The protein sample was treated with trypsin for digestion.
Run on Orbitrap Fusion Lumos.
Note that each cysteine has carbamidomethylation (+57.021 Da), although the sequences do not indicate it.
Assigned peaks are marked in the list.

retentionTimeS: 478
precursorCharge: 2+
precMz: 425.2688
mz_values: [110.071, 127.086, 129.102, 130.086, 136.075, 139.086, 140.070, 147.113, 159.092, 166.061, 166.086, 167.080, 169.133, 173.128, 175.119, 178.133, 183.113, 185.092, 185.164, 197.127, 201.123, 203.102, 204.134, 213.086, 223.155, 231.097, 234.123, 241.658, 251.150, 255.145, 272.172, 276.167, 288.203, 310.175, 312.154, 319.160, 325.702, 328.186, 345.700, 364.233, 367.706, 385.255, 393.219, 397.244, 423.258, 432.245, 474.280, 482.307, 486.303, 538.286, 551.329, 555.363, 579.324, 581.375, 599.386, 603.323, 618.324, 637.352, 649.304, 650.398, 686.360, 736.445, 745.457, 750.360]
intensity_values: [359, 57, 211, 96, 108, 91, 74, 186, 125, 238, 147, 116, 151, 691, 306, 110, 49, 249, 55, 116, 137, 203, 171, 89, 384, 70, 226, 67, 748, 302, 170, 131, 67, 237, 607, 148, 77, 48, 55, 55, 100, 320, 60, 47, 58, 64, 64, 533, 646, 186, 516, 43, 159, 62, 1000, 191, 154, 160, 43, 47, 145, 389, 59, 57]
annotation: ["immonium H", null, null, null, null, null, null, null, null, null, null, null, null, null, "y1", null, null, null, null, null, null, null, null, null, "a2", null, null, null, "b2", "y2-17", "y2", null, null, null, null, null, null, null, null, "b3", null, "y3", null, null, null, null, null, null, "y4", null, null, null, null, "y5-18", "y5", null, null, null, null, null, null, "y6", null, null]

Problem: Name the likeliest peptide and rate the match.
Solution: LHITIPR
Probability: 99%